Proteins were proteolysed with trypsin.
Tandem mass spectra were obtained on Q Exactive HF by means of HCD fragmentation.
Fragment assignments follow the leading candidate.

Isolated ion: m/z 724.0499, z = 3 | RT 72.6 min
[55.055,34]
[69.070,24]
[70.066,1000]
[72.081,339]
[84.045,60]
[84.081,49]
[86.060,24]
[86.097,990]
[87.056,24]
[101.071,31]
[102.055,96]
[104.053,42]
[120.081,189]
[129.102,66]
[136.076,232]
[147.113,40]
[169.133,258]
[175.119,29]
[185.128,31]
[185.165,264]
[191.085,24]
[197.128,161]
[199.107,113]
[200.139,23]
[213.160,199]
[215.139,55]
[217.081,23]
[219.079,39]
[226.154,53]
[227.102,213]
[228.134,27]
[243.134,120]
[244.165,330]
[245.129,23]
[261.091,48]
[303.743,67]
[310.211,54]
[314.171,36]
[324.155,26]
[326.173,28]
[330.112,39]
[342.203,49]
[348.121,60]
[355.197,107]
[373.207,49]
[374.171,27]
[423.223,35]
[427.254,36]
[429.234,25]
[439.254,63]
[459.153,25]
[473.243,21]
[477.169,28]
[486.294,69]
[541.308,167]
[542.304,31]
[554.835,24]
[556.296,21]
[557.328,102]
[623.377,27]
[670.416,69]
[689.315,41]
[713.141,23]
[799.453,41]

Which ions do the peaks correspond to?
imm(P) at 70.066, imm(V) at 72.081, imm(E-H2O) at 84.045, imm(K-NH3) at 84.081, imm(L/I) at 86.097, imm(E) at 102.055, imm(M) at 104.053, imm(F) at 120.081, y1-H2O+ at 129.102, y1+ at 147.113, internal PV-CO at 169.133, internal LA at 185.128, a2+ at 185.165, internal SM-CO at 191.085, internal PV at 197.128, internal PE-CO at 199.107, b2+ at 213.160, internal LE-CO at 215.139, internal ES at 217.081, internal SM at 219.079, y2-H2O+ at 226.154, internal PE at 227.102, internal LE at 243.134, y2+ at 244.165, internal FP at 245.129, internal ME at 261.091, internal PVI at 310.211, internal ELA at 314.171, internal PEP at 324.155, internal EPV at 326.173, internal ESM-H2O at 330.112, b3+ at 342.203, internal ESM at 348.121, y3-H2O+ at 355.197, y3+ at 373.207, internal EFP at 374.171, internal PEPV at 423.223, internal IELA at 427.254, b4+ at 429.234, internal EPVI at 439.254, y4+ at 486.294, y10++ at 554.835, y5+ at 557.328, internal PVIELA at 623.377, y6+ at 670.416, b6+ at 689.315, y7+ at 799.453

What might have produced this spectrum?
VLESMEFPEPVIELAIEPK [very strong, 99%]

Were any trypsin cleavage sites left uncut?
No missed cleavages.

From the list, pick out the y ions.
y1, y2, y3, y4, y5, y6, y7 and y10.

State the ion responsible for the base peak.
Ion: imm(P). m/z: 70.066. Corresponds to the immonium ion of proline.